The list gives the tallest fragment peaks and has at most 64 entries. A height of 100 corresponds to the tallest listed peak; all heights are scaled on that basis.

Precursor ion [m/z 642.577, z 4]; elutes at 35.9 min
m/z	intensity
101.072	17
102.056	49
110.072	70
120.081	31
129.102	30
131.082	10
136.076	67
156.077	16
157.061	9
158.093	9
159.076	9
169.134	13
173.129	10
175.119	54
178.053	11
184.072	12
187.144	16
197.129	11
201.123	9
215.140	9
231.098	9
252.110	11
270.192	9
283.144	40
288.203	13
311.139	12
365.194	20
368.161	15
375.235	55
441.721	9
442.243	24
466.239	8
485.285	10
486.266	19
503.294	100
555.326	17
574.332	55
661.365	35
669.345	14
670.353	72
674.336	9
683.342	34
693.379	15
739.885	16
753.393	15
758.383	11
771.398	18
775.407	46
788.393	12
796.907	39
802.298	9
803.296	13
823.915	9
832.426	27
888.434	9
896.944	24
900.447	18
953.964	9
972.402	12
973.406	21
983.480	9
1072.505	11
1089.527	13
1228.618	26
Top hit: LRGDLDTETLNHINAENSAQSLR
Estimated probability: 0.99
Modifications: none | Formula: C105H175N35O40 | Calculated monoisotopic mass: 2566.2736 Da | Explained intensity: 76% | Backbone bonds with an ion: 18 of 22 | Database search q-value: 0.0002 | Neutral mass: 2566.279 Da
Peak labels: 175.12 [y1], 288.20 [y2], 375.24 [y3], 503.29 [y4], 574.33 [y5], 661.37 [y6], 775.41 [y7], 1089.53 [y10], 270.19 [b2], 442.24 [b4], 555.33 [b5], 670.35 [b6], 771.40 [b7], 900.45 [b8], 1228.62 [b11], 683.34 [b12++], 739.89 [b13++], 796.91 [b14++], 832.43 [b15++], 896.94 [b16++], 953.96 [b17++], 158.09 [y1-NH3], 485.29 [y4-H2O], 486.27 [y4-NH3], 758.38 [y7-NH3], 1072.51 [y10-NH3], 753.39 [b7-H2O], 441.72 [b8-H2O++], 983.48 [b9-H2O], 674.34 [b12-H2O++], 788.39 [b14-NH3++], 823.92 [b15-NH3++], 888.43 [b16-NH3++], 131.08 [internal SA-CO], 159.08 [internal SA], 173.13 [internal SL-CO], 187.14 [internal TL-CO], 197.13 [internal TL-H2O], 201.12 [internal SL], 215.14 [internal TL], 231.10 [internal TE], 252.11 [internal NH], 365.19 [internal LNH], 466.24 [internal TLNH], 101.07 [immonium Q], 102.06 [immonium E], 110.07 [immonium H]

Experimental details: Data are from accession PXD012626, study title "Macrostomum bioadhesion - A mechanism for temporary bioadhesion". Species: Macrostomum lignano. Sample details: strain: DV1; material: tail tissue; extract: deglycosylated. Cleaved with trypsin. How were the spectra acquired? On Q Exactive, using HCD.